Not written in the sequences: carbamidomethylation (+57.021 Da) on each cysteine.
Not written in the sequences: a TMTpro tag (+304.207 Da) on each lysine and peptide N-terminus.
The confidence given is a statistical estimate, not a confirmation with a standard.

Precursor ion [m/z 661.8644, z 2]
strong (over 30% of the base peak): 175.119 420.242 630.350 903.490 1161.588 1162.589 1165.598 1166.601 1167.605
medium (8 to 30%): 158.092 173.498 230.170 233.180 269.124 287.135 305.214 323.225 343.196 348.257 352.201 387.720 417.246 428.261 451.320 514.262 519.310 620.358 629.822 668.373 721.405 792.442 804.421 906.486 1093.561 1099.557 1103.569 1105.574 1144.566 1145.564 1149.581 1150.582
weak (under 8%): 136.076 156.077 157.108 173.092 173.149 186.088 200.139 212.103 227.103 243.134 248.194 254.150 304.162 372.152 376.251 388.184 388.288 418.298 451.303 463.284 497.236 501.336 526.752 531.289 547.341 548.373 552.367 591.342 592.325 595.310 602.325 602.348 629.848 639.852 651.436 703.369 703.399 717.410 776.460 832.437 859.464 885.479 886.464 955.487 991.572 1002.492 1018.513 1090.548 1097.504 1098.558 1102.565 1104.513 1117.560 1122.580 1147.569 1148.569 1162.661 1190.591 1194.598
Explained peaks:
y1 175.119
y2 304.162
y3 417.246
y4 531.289
y5 602.325
y6 703.369
y7 804.421
y8 903.490
b1 420.242
b2 519.310
b3 620.358
b4 721.405
b5 792.442
b6 906.486
y1-H2O 157.108
y1-NH3 158.092
y2-NH3 287.135
y4-NH3 514.262
y8-H2O 885.479
y8-NH3 886.464
b3-H2O 602.348
b4-H2O 703.399
internal-TTAN 388.184
tag ion 305.214
Match: DVTTANLER - high, 99%
Mods: only the fixed ones
Formula: C49[13C]7H96N14[15N]2O20
Error: -1.5 ppm
Share of listed intensity explained: 34%
Backbone bonds with an ion: 8 of 8
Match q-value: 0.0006
Source protein: Rap guanine nucleotide exchange factor 3 (Rapgef3, Q9Z1C8)
Taxon: Rattus norvegicus
Order not shown by the fragments: none

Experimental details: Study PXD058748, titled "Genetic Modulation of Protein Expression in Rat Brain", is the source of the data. The sample was obtained from Rattus norvegicus. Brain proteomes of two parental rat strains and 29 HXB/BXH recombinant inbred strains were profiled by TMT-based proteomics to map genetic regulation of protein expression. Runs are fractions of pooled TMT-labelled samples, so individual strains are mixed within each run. Recorded for this sample: material: whole brain. Digest: trypsin. Acquisition details: instrument Orbitrap Fusion, fragmentation HCD.